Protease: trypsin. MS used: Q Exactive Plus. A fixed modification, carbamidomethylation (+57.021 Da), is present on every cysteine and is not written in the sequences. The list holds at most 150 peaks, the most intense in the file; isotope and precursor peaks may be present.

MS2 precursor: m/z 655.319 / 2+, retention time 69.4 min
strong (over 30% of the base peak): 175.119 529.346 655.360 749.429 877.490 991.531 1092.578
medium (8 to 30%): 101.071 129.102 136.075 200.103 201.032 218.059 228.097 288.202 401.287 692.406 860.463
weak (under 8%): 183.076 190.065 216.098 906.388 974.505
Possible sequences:
- GCTNQGYQLLR, 0.99
PTMs: only the fixed ones
Monoisotopic mass: 1308.6245 Da
Matched intensity: 78%
Backbone bonds with an ion: 9 of 10
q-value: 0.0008
Measured neutral mass: 1308.623 Da
Peptide ends: one end was not made by the enzyme
Peak labels:
ion	m/z
y6	749.429
y9	1092.578
y8	991.531
y7	877.490
y1	175.119
y4	529.346
y3	401.287
y2	288.202
Imm-Y	136.075
y5	692.406
b2	218.059
y7-NH3	860.463
Imm-Q	101.071
y8-NH3	974.505
int TN	216.098
a2	190.065